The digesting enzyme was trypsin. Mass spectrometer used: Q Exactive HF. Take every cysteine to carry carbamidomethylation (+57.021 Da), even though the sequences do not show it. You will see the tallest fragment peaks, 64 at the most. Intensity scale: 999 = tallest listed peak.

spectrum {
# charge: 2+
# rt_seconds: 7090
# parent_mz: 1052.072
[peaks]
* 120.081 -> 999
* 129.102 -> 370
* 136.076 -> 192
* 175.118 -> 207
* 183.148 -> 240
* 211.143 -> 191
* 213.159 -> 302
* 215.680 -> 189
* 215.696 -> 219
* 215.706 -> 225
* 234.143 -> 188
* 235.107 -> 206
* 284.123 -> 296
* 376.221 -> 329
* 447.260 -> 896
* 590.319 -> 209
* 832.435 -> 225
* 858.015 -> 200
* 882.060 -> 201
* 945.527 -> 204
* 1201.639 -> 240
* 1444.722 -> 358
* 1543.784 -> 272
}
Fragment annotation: 447.26 = b4, 129.10 = y1-H2O, 1444.72 = y14, 376.22 = b3, 213.16 = b2, 1543.78 = y15, 1201.64 = y12, 832.44 = y8, 590.32 = y6, 235.11 = int. YA, 945.53 = y9, 136.08 = immonium Y, 234.14 = y2
Assignment: LVYALVNEGAQILEDGIASK
Assignment confidence: 0.99
Molecular formula: C94H155N23O31
Theoretical neutral mass: 2102.1259 Da
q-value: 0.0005
Observed mass: 2102.129 Da